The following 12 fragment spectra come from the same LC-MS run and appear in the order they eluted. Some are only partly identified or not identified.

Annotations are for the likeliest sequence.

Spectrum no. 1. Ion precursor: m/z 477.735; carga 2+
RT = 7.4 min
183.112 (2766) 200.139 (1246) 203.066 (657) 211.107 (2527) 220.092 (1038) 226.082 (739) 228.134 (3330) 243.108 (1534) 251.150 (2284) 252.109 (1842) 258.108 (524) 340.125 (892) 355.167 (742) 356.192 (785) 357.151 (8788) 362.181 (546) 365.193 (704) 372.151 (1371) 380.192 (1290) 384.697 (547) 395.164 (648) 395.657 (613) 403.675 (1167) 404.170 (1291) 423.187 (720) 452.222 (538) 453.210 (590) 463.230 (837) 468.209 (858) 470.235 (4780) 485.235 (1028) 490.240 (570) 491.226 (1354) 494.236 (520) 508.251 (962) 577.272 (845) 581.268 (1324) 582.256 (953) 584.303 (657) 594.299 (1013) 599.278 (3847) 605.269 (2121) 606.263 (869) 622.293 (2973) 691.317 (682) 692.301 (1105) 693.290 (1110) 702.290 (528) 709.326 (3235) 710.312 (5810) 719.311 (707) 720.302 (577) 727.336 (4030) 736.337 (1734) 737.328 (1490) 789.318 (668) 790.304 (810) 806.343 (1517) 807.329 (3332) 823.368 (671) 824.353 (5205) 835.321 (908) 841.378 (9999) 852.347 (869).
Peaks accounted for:
mz,ion
220.092,y2
357.151,y3
470.235,y4
599.278,y5
727.336,y6
841.378,y7
228.134,b2
356.192,b3
485.235,b4
203.066,y2-17
340.125,y3-17
452.222,y4-18
453.210,y4-17
581.268,y5-18
582.256,y5-17
709.326,y6-18
710.312,y6-17
355.167,y6-18^2+
823.368,y7-18
824.353,y7-17
211.107,b2-17
468.209,b4-17
200.139,a2
243.108,NQ internal
251.150,LH internal
252.109,HN internal
258.108,QE internal
362.181,ELH-18 internal
365.193,LHN internal
372.151,NQE internal
380.192,ELH internal
494.236,ELHN internal
508.251,QELH internal
Top hit: INQELHNS (confidence 99%)
Modified residues: none

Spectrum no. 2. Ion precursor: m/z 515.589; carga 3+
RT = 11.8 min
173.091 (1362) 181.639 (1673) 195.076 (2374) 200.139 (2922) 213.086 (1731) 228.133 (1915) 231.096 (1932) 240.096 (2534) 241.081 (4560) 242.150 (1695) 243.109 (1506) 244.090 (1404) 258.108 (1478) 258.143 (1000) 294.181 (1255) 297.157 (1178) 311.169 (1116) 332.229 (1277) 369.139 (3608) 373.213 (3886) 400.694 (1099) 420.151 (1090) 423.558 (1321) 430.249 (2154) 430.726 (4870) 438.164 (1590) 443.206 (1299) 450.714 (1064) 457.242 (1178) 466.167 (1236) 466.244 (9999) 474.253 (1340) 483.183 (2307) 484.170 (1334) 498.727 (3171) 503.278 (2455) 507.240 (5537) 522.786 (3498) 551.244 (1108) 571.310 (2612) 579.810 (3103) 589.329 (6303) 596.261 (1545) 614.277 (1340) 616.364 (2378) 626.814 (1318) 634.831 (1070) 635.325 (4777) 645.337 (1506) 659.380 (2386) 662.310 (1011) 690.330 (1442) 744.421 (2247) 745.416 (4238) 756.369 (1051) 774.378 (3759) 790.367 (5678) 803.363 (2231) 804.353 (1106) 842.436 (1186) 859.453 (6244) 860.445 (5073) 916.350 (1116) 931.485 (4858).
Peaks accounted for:
mz,ion
332.229,y2
589.329,y4
745.416,y6
373.213,y6^2+
860.445,y7
430.726,y7^2+
931.485,y8
466.244,y8^2+
522.786,y9^2+
579.810,y10^2+
614.277,b5
842.436,y7-18
457.242,y8-18^2+
634.831,y11-18^2+
635.325,y11-17^2+
241.081,b2-18
369.139,b3-18
483.183,b4-18
484.170,b4-17
596.261,b5-18
231.096,a2
200.139,NI-28 internal
228.133,NI internal
240.096,EQ-18 internal
243.109,QN internal
244.090,ADG internal
258.108,EQ internal
Top hit: EEQNIADGVEQK[Carbamidomethyl]K (confidence 65%); EEQNIADGVEQKK[Carbamidomethyl] (confidence 5%)

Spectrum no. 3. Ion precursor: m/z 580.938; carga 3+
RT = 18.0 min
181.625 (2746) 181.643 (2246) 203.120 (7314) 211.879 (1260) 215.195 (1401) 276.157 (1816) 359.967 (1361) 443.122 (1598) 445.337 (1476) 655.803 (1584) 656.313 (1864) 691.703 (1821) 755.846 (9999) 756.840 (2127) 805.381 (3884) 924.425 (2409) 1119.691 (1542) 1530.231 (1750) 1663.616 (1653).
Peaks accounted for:
mz,ion
276.157,y2
924.425,y7
655.803,y10^2+
755.846,y12^2+
805.381,y13^2+
203.120,a2
Top hit: MVAEAEK[Carboxymethyl]FKEEDEK (confidence 35%)

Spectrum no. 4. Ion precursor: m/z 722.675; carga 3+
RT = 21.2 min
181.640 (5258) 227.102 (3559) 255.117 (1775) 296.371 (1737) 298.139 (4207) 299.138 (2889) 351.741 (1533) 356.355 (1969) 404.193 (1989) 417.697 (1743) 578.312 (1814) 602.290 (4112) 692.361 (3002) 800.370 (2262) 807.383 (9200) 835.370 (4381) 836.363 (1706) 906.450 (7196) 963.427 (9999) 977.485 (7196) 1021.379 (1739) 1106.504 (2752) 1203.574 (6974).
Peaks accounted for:
mz,ion
578.312,y6
692.361,y7
807.383,y8
404.193,y8^2+
906.450,y9
977.485,y10
1203.574,y12
602.290,y12^2+
835.370,b7
963.427,b8
299.138,a2
227.102,PE internal
298.139,PEA internal
Top hit: YYNSHGIQPEAVDNSTTAAK (confidence 90%)
Modified residues: none

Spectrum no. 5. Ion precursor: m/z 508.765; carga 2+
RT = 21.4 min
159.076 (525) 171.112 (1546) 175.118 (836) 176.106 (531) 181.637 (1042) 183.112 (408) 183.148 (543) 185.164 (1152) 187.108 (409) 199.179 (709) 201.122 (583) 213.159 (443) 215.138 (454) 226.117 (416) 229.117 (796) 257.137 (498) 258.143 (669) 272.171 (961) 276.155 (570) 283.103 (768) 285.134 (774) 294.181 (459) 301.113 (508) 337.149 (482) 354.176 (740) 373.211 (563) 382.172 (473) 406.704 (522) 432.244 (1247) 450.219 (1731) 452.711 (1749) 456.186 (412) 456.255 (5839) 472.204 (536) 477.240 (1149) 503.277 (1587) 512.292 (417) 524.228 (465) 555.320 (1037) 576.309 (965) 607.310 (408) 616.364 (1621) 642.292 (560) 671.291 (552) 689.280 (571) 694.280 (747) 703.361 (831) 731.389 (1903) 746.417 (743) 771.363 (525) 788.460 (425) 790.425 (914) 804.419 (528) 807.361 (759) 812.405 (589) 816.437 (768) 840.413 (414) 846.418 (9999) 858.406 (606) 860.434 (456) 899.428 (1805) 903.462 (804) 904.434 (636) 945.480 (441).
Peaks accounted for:
mz,ion
276.155,y2
432.244,y4
503.277,y5
616.364,y6
731.389,y7
846.418,y8
945.480,y9
171.112,b2
258.143,a3
Top hit: AVDDLAGVEK (confidence 99%)
Modified residues: none

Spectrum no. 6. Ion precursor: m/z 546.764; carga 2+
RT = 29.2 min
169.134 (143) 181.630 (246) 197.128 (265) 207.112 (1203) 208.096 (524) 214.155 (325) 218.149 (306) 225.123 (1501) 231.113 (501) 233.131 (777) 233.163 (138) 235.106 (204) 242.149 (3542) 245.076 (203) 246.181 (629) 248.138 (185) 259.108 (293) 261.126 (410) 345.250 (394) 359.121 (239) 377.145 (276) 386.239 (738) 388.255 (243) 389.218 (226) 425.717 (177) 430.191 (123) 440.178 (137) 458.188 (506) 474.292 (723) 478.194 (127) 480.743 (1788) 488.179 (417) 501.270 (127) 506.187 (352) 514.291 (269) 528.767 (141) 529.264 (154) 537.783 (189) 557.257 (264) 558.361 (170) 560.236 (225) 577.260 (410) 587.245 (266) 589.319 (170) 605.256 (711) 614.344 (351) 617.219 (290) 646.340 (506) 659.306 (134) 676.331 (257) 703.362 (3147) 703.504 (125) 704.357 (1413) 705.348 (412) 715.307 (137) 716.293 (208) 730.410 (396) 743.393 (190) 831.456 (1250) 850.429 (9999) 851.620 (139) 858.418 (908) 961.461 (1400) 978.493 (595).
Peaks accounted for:
mz,ion
218.149,y2
386.239,y4
501.270,y5
614.344,y6
743.393,y7
858.418,y8
235.106,b2
207.112,a2
Top hit: SFDELDPAAK (confidence 85%)
Modified residues: none

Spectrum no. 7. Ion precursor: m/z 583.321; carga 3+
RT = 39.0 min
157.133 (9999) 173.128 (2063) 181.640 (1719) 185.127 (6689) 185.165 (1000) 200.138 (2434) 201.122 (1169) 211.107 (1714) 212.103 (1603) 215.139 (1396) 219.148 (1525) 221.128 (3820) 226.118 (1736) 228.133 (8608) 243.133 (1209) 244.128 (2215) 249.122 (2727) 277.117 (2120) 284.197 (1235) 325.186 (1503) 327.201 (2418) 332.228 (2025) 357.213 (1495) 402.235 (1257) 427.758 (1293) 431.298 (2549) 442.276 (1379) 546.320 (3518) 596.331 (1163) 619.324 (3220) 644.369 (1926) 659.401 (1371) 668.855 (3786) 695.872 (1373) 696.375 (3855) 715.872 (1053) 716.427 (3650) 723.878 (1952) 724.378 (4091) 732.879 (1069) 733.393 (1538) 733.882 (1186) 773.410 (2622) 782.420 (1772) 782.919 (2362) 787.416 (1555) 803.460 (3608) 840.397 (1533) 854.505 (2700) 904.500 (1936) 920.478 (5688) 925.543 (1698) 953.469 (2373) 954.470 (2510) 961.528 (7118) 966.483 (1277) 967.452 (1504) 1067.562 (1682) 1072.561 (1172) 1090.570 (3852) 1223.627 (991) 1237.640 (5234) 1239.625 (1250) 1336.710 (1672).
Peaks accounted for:
mz,ion
332.228,y2
431.298,y3
546.320,y4
659.401,y5
716.427,y6
803.460,y7
402.235,y7^2+
904.500,y8
961.528,y9
1090.570,y10
1237.640,y11
619.324,y11^2+
1336.710,y12
668.855,y12^2+
732.879,y13^2+
782.420,y14^2+
185.127,b2
284.197,b3
1072.561,y10-18
723.878,y13-18^2+
724.378,y13-17^2+
773.410,y14-18^2+
157.133,a2
200.138,VQ-28 internal
228.133,VQ internal
249.122,FE-28 internal
277.117,FE internal
327.201,VQV internal
782.919,y14^2+ isotope
Top hit: AIVQVFEGTSGIDVK[Carbamidomethyl]K (confidence 45%); AIVQVFEGTSGIDVKK[Carbamidomethyl] (confidence 30%)

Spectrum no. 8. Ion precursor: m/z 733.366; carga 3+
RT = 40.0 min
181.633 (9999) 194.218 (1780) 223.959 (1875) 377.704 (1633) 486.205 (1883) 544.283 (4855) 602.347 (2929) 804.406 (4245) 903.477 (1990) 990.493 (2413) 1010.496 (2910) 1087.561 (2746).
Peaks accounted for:
mz,ion
602.347,y6
804.406,y8
903.477,y9
990.493,y10
1087.561,y11
544.283,y11^2+
1010.496,b8
Top hit: TYKPIYEDTPSVSDPLTGSK (confidence 90%)
Modified residues: none

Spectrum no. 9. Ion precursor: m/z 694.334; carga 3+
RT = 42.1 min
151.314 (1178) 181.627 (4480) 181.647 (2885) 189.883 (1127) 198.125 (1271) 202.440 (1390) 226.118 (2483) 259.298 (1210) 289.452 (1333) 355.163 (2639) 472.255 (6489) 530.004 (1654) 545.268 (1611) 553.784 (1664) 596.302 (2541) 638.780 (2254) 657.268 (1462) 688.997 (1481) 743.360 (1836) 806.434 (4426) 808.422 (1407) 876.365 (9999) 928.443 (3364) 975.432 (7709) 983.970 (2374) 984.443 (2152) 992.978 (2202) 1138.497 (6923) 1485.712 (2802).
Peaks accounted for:
mz,ion
876.365,y7
975.432,y8
1138.497,y9
928.443,y15^2+
226.118,b2
355.163,b3
596.302,b5
806.434,b7
472.255,b8^2+
553.784,b9^2+
545.268,b9-17^2+
198.125,a2
Top hit: PQEQLPIHYVGYSSC[Carbamidomethyl]FR (confidence 90%)
Modified residues: carbamidomethylation on C15

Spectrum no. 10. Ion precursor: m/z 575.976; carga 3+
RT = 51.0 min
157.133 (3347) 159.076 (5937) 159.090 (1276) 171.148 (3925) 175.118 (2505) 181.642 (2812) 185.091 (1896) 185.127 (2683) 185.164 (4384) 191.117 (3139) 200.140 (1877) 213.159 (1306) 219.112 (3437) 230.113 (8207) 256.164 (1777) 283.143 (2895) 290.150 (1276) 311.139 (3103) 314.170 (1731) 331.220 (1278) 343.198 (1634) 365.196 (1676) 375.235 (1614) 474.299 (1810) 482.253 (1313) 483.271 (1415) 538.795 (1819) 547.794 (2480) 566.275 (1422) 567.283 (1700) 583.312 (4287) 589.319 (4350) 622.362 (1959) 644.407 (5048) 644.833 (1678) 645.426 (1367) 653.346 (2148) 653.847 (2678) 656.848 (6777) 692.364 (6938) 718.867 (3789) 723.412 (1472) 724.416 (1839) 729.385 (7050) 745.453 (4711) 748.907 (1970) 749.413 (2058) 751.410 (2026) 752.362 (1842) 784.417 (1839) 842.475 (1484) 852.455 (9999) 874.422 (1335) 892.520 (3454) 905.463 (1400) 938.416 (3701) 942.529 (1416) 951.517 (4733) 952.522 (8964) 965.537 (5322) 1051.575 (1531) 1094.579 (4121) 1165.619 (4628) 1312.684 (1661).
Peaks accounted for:
mz,ion
175.118,y1
622.362,y4
751.410,y5
852.455,y6
965.537,y7
483.271,y7^2+
1094.579,y8
547.794,y8^2+
1165.619,y9
583.312,y9^2+
1312.684,y10
656.848,y10^2+
692.364,y11^2+
748.907,y12^2+
784.417,y13^2+
159.076,b2
230.113,b3
343.198,b4
256.164,AAL internal
290.150,AFA internal
314.170,AEI internal
749.413,y12^2+ isotope
Top hit: SAALAFAEITEK[Carbamidomethyl]YVR (confidence 70%)

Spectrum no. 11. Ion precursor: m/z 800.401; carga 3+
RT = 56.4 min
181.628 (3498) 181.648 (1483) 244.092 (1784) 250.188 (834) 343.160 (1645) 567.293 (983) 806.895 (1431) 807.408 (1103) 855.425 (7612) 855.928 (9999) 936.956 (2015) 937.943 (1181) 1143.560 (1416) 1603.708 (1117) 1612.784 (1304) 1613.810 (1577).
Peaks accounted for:
mz,ion
1143.560,y10
1612.784,y13
806.895,y13^2+
855.425,y14^2+
936.956,y15^2+
343.160,NEV internal
567.293,PPWK[Carboxymethyl] internal
855.928,y14^2+ isotope
Top hit: LANEVYPPWK[Carboxymethyl]GSYINYEGLK (confidence 35%)

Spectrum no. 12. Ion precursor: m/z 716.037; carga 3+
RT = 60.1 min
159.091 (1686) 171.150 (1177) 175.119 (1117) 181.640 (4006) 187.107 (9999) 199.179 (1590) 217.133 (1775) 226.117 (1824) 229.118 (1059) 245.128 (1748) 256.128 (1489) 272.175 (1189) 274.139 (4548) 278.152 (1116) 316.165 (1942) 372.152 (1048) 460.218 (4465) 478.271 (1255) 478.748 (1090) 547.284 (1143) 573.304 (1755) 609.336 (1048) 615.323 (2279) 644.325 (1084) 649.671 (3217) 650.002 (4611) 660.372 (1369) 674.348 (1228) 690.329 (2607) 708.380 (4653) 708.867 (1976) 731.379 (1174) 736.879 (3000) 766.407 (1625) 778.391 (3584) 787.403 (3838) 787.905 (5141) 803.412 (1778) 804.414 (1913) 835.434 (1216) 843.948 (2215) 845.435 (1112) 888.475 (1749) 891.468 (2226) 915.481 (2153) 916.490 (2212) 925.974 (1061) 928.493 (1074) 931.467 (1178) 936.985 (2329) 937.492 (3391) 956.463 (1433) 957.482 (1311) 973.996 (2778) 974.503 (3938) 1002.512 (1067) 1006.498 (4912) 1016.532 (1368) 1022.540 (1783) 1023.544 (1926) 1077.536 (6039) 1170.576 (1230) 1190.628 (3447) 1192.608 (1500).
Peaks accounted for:
mz,ion
278.152,y2
478.271,y4
615.323,y5
778.391,y6
891.468,y7
1006.498,y8
1077.536,y9
1190.628,y10
708.380,y12^2+
736.879,y13^2+
787.403,y14^2+
843.948,y15^2+
936.985,y16^2+
274.139,b2
460.218,b3
573.304,b4
674.348,b5
731.379,b6
478.748,b8^2+
835.434,y15-17^2+
256.128,b2-18
925.974,b16-18^2+
226.117,PQ internal
229.118,DL internal
159.091,imm W
787.905,y14^2+ isotope
937.492,y16^2+ isotope
Top hit: SK[Carboxymethyl]WLTGPQLADLYHSLMK (confidence 75%)

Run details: In terms of species, the sample is from Saccharomyces cerevisiae. Sample conditions: strain: BY4741; material: isolated vacuoles; genotype: vps35 deletion; time: stationary phase. The protease used was trypsin. The mass spectrometer used was Orbitrap Eclipse, with HCD as the fragmentation method.